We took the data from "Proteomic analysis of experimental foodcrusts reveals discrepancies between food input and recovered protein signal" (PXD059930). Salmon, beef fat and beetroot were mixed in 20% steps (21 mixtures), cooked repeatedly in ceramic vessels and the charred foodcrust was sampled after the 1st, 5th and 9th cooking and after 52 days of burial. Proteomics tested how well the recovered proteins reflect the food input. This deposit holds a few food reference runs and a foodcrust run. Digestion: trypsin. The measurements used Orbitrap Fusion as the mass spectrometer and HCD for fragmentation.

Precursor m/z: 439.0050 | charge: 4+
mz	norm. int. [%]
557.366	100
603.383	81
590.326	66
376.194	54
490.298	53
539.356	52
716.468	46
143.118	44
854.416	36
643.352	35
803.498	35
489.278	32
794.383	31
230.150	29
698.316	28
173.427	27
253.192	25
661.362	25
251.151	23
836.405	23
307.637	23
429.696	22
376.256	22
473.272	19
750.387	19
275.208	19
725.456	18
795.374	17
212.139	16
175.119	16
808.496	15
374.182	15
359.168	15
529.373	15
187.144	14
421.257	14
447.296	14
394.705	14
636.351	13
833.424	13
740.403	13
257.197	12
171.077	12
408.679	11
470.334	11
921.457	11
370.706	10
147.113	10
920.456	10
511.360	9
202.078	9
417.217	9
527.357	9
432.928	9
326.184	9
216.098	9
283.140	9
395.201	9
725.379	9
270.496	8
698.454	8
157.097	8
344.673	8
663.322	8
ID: VGLLHSQNTSLLNTKK (confidence 0.50); VGLLHSQNTSLINTKK (confidence 0.50)
The sequence fits with Ile and with Leu.
Precursor neutral mass: 1751.991 Da
Interpreted peaks (best match): 147.11 y1 | 157.10 b2 | 257.20 y2-18 | 275.21 y2 | 376.26 y3 | 421.26 internal GLLH | 473.27 y4-17 | 490.30 y4 | 603.38 y5 | 698.45 y6-18 | 716.47 y6 | 803.50 y7